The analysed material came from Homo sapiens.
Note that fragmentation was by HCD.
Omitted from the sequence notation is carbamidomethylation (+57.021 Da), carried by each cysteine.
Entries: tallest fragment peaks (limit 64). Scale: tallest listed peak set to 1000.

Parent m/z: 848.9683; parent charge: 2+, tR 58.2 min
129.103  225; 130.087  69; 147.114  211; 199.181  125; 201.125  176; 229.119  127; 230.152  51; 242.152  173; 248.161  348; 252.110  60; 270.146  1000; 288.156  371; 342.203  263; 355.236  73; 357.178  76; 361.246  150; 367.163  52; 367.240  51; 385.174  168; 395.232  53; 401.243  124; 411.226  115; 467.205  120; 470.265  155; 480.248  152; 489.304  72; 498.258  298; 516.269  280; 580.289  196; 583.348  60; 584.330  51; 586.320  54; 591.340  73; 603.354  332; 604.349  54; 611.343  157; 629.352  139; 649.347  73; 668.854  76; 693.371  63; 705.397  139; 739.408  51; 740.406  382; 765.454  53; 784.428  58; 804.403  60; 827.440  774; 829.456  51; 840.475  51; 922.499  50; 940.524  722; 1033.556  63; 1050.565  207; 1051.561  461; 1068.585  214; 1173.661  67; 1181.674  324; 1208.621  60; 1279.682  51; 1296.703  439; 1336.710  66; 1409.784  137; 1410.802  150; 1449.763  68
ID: SSILDLQLSHNQLTK (almost certain)
PTMs: none | Mass error: +3.8 ppm | Explained intensity: 84% | Cleavages seen: 12 of 14 | Source protein: Keratocan (KERA, O60938) | Protein's organism: Homo sapiens | Precursor neutral mass: 1695.922 Da | Order not fixed by the main ion series: S1-I3
Matched peaks:
y1-H2O 129.103
y1-NH3 130.087
y1 147.114
internal SI 201.125
internal LD 229.119
y2-H2O 230.152
internal LQ 242.152
y2 248.161
internal HN 252.110
b3-H2O 270.146
b3 288.156
internal ILD 342.203
internal LQL 355.236
internal DLQ 357.178
y3 361.246
b4 401.243
internal SHNQ 467.205
internal LDLQ 470.265
y4 489.304
b5-H2O 498.258
b5 516.269
y5-NH3 586.320
y10++ 591.340
y5 603.354
b6-H2O 611.343
b6 629.352
b12++ 668.854
y12++ 705.397
b7-H2O 739.408
y6 740.406
y7 827.440
y8-H2O 922.499
y8 940.524
y9-H2O 1050.565
y9-NH3 1051.561
y9 1068.585
y10 1181.674
b11 1208.621
y11-NH3 1279.682
y11 1296.703
b12 1336.710
y12 1409.784
b13 1449.763